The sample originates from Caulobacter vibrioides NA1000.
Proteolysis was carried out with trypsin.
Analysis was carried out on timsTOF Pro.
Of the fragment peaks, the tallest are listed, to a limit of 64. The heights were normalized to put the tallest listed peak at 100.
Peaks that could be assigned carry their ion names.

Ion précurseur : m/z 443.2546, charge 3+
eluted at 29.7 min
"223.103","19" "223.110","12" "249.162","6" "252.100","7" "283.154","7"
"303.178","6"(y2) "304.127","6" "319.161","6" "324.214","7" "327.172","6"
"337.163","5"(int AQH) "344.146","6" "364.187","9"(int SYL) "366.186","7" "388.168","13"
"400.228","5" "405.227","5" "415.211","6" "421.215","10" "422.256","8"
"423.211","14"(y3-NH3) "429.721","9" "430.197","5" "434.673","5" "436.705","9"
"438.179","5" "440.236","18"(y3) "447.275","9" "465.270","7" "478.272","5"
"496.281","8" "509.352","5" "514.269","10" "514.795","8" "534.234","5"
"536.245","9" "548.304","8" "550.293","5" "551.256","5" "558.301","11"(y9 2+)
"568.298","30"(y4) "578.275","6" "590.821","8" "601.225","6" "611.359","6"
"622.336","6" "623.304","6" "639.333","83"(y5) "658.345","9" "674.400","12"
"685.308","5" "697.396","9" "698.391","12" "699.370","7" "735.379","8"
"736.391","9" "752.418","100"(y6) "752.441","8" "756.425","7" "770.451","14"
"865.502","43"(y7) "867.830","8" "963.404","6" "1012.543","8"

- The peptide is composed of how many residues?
  It has 11 residues.

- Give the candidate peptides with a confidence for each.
  LVSYLLAQHQR
Chance of being right: 99%

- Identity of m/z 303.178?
  m/z 303.178 is y2: the last 2 residues (QR), charge 1+.

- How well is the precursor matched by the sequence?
  The calculated value is m/z 443.2542, and the resulting error is +0.9 ppm.